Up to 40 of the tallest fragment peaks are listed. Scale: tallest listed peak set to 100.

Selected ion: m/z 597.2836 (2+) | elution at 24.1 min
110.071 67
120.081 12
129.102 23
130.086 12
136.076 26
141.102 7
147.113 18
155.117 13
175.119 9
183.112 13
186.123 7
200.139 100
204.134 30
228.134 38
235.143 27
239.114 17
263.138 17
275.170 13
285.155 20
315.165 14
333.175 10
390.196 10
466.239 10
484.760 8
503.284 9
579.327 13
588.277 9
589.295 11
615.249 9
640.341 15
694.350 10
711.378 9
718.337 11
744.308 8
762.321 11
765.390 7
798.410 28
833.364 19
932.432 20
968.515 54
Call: HTFDNFVEGK - 99%
Modified residues: none; Elemental formula: C54H76N14O17; Calculated mass: 1192.5513 Da; Error: +1.1 ppm; Explained intensity: 32%; Residues whose order the peaks leave open: H1-T2, F3-N5
Peak assignments:
y_1	147.113
y_2	204.134
y_3	333.175
b_2	239.114
b_5	615.249
b_6	762.321
y_1-H2O	129.102
y_1-NH3	130.086
y_2-H2O	186.123
y_3-H2O	315.165
b_6-H2O	744.308
p-H2O++	588.277
H immonium	110.071
F immonium	120.081

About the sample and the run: Digestion of the proteins employed trypsin. Spectra were acquired by HCD fragmentation; the instrument was Q Exactive.